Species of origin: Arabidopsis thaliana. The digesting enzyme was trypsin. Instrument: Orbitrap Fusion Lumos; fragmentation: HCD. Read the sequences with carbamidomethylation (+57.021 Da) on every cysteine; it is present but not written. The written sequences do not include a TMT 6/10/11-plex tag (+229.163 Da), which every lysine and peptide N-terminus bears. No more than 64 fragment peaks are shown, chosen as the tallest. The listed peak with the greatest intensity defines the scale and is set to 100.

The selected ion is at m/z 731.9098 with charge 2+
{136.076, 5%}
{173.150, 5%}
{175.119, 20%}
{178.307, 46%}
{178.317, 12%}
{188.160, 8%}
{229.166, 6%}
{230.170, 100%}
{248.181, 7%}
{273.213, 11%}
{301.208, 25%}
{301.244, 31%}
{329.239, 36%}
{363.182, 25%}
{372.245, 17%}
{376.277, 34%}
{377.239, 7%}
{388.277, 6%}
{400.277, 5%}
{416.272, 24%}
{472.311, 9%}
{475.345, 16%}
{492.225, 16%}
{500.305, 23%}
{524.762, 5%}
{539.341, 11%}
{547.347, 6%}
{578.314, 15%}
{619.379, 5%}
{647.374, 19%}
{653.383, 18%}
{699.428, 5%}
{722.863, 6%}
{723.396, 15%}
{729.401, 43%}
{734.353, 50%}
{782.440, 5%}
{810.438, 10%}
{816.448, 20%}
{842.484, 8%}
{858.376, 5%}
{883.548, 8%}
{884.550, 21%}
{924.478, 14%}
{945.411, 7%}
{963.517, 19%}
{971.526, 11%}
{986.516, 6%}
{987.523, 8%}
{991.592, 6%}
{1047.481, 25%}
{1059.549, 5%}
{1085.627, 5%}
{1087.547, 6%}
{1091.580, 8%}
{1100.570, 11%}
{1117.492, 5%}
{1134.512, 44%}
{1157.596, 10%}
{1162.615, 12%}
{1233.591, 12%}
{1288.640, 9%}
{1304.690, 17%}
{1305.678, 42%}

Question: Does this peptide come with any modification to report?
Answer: No, nothing to report.

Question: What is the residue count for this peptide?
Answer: Peptide length = 8 residues.

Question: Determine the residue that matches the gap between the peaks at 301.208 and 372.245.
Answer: The observed gap, 71.037, agrees with the residue mass of alanine (A), 71.037.

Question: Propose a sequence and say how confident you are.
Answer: AAQFYNYK (0.99)

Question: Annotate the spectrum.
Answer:
mz,ion
376.28,y1 +K
539.34,y2 +Y
653.38,y3 +N
816.45,y4 +Y
963.52,y5 +F
1091.58,y6 +Q
1162.62,y7 +A
301.21,b1 +A
372.25,b2 +A
500.31,b3 +Q
647.37,b4 +F
810.44,b5 +Y
924.48,b6 +N
1087.55,b7 +Y
273.21,a1
472.31,a3
619.38,a4
782.44,a5
1059.55,a7
723.40,precursor-NH3(2+)
136.08,Y immonium
230.17,cleaved tag

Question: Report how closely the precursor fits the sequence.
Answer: We calculate m/z 731.9084, so the error is +1.9 ppm.